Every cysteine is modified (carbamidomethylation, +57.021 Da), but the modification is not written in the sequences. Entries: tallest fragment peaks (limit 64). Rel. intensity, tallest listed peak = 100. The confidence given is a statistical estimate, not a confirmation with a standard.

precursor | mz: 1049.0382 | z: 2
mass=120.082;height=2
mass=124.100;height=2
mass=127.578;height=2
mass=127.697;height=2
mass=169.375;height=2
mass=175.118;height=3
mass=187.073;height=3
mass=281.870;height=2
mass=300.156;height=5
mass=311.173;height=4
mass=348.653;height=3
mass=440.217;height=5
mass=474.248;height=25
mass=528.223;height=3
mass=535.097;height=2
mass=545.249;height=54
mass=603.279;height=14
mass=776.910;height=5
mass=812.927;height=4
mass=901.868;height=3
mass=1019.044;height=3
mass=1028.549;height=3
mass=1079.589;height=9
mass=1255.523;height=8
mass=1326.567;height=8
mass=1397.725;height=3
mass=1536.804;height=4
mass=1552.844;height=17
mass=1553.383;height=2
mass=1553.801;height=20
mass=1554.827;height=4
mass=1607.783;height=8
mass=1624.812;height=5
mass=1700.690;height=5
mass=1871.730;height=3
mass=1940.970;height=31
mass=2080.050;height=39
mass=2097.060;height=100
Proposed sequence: RAMADPEVQQILRDPAMR
Confidence: 0.60
Observed mass: 2096.062 Da
Marked peaks: {"2097.060": "parent", "545.249": "b5", "1940.970": "y17", "474.248": "y4", "1552.844": "y13", "776.910": "y13^2", "175.118": "y1", "528.223": "b5-17"}

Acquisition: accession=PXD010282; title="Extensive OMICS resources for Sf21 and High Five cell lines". Organisms in this study: Spodoptera frugiperda and Trichoplusia ni. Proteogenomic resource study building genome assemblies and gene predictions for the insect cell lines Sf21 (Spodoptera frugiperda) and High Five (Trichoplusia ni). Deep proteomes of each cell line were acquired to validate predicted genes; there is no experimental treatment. Experimental condition: strain: High Five; material: cells; extract: tryptic peptides, high pH reversed-phase prefractionated; method: MaxQuant Andromeda peak list, HCD FTMS. Protein digestion was performed with trypsin. Fragments with a clear isotope pattern were recalculated as singly charged ions.